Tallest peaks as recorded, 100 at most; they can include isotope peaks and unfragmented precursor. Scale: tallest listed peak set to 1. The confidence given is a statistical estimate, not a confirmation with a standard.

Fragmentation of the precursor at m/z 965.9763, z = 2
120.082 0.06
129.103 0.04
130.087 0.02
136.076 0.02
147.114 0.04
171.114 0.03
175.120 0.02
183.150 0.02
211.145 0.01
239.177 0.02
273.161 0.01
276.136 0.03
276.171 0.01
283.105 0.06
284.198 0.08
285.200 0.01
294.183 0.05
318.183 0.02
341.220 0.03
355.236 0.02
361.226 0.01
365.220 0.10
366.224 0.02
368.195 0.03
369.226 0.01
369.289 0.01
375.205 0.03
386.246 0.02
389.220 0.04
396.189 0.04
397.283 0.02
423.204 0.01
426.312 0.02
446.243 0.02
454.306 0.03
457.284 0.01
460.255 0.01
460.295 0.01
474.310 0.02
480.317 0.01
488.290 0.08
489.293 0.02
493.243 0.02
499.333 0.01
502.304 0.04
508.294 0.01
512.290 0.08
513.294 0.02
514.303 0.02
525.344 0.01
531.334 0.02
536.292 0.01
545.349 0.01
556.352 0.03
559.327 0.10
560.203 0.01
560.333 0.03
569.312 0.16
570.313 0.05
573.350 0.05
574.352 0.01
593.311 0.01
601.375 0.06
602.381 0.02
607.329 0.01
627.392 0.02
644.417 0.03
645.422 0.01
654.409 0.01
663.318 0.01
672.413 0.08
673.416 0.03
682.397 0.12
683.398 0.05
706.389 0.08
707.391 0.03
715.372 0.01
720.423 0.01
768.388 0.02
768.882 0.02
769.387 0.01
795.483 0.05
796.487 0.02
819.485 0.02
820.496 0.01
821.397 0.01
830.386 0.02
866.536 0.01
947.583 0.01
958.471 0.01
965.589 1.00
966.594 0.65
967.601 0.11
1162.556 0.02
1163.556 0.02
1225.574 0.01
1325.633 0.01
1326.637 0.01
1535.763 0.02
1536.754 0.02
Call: (pyro)-EGNLPLYGFHDPESFVK
Certainty: 0.75
Runners-up: anything else (confidence 0.25)
Measured neutral mass: 1929.938 Da
Labelled peaks: immonium F = 120.082, y1-H2O = 129.103, y1-NH3 = 130.087, immonium Y = 136.076, y1 = 147.114, b3 = 283.105, a4 = 368.195, b4 = 396.189, b5 = 493.243, y11++ = 663.318, y6 = 706.389, y6 isotope = 707.391, y13++ = 768.388, y8 = 958.471, y10 = 1162.556, y10 isotope = 1163.556, b11 = 1225.574, y11 = 1325.633, y11 isotope = 1326.637, y13 = 1535.763, y13 isotope = 1536.754

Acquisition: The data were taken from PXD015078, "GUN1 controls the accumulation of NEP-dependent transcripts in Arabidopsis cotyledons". Origin (species): Arabidopsis thaliana. Sample conditions: strain: Col-0; genotype: wild type; material: seedlings (cotyledons); treatment: lincomycin; time: 6 days after sowing; extract: soluble protein fraction. Digestion was done with trypsin. Analysis was carried out on Q Exactive.